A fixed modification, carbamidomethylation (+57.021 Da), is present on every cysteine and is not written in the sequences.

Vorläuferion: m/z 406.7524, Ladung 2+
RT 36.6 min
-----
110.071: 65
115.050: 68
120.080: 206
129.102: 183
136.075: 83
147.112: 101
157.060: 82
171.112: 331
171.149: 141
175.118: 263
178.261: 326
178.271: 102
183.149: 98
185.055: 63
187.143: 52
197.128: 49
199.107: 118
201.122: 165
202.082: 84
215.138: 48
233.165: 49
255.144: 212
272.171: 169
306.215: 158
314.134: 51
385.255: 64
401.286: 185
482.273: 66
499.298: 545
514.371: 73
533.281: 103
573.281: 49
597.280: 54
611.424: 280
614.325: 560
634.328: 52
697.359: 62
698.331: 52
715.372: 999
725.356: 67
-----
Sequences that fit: {"SNPILLR": "95%"}
Mods: none | Elemental formula: C36H65N11O10 | Calculated mass: 811.4916 Da | Bonds covered: 4 of 6 | Order taken from the database: S1-N2
Ions assigned: y5 611.424 | y1 175.118 | y3 401.286 | y5++ 306.215 | b2 202.082 | y4 514.371 | b2-NH3 185.055

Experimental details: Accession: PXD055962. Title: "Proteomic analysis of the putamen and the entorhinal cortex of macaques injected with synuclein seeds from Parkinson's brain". Sample conditions: organism: Papio (baboon). Proteins were digested with trypsin. Precursors were fragmented using HCD; instrument: Orbitrap Fusion Lumos.